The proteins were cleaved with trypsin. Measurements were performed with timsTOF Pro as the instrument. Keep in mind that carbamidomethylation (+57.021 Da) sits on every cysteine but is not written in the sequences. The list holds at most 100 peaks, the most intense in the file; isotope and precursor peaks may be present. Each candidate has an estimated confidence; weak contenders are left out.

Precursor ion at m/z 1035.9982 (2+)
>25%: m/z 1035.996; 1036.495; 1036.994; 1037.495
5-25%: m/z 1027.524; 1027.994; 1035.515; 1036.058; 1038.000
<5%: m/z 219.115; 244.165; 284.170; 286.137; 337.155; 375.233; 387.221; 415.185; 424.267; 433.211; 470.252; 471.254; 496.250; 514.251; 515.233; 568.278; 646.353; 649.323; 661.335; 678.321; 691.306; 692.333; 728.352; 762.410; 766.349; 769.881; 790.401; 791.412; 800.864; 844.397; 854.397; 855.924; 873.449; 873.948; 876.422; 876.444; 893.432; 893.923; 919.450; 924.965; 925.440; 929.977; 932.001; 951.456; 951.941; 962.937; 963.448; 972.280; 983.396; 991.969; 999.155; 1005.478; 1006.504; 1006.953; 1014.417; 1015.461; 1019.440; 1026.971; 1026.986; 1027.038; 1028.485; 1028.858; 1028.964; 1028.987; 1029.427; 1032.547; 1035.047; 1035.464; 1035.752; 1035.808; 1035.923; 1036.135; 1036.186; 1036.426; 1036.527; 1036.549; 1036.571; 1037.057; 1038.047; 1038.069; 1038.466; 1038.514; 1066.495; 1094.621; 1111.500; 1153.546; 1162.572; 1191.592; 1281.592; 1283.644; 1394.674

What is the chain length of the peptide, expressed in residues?
16 amino acid residues.

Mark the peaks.
284.170 -> y2 | 286.137 -> b3 | 415.185 -> internal-ADVE | 470.252 -> y3 | 496.250 -> b5-H2O | 514.251 -> b5 | 790.401 -> b7 | 876.444 -> y6 | 893.432 -> y13++ | 919.450 -> b8 | 962.937 -> b15++ | 963.448 -> b15++ 13C | 1005.478 -> y7 | 1026.986 -> precursor-H2O++ | 1035.996 -> precursor++ | 1038.514 -> a9 | 1066.495 -> b9 | 1281.592 -> y9 | 1394.674 -> y10

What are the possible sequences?
- VADVEYLEFEDKYWHK: 0.99